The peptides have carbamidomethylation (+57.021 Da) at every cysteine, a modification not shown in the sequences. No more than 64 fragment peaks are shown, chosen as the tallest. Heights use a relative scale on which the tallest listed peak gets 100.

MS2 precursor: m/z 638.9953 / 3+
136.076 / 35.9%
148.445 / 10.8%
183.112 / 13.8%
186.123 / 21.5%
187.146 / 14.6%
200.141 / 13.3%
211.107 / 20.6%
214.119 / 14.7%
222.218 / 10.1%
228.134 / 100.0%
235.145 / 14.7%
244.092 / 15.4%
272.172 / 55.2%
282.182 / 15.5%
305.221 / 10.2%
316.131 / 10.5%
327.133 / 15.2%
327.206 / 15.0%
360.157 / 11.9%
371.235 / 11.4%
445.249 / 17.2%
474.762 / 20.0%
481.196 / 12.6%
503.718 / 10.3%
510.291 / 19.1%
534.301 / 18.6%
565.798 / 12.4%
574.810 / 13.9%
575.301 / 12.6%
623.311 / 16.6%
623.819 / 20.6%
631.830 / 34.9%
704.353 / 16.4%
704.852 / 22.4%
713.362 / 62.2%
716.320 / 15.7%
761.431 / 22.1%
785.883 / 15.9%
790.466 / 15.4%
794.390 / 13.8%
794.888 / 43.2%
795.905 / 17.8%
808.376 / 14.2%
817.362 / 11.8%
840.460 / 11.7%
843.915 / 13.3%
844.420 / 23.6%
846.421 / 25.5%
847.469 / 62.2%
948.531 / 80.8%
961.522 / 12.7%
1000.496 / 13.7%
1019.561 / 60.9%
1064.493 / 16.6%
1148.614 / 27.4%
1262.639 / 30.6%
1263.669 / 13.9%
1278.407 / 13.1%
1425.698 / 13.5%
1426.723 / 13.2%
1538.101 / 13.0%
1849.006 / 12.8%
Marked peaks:
272.172: y2 +PR
371.235: y3 +V
186.123: y3++
534.301: y4 +Y
790.466: y6 +NK[Methyl]
847.469: y7 +G
948.531: y8 +T
474.762: y8++
1019.561: y9 +A
510.291: y9++
1148.614: y10 +E
574.810: y10++
1262.639: y11 +N
631.830: y11++
1425.698: y12 +Y
713.362: y12++
794.888: y13++ +Y
844.420: y14++ +V
228.134: b2 +IN
327.206: b3 +V
565.798: y10-H2O++
623.311: y11-NH3++
704.353: y12-H2O++
704.852: y12-NH3++
785.883: y13-H2O++
211.107: b2-NH3
200.141: a2
214.119: NV internal
244.092: NE internal
327.133: YY internal
136.076: imm(Y)
ID: INVYYNEATGNK[Methyl]YVPR - 85%
Modified residues: methylation on K12
Molecular formula: C87H131N23O26
Calculated mass: 1913.9636 Da
Share of listed intensity explained: 68%
Backbone bonds with an ion: 12 of 15
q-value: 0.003

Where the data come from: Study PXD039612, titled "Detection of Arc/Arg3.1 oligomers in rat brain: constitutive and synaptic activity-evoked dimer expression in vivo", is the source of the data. Sample origin: Rattus norvegicus. The study asks whether Arc/Arg3.1 forms oligomers in mammalian brain, using in situ crosslinking, Arc immunoprecipitation and SDS-PAGE. Gel bands matching Arc monomer, dimer or oligomer sizes were excised and analysed by LC-MS/MS to confirm Arc in them. Dentate gyrus tissue after LTP induction in rats was compared with contralateral control tissue by immunoblotting. Digestion protease: trypsin. Instrument: Orbitrap Exploris 480 (fragmentation by HCD).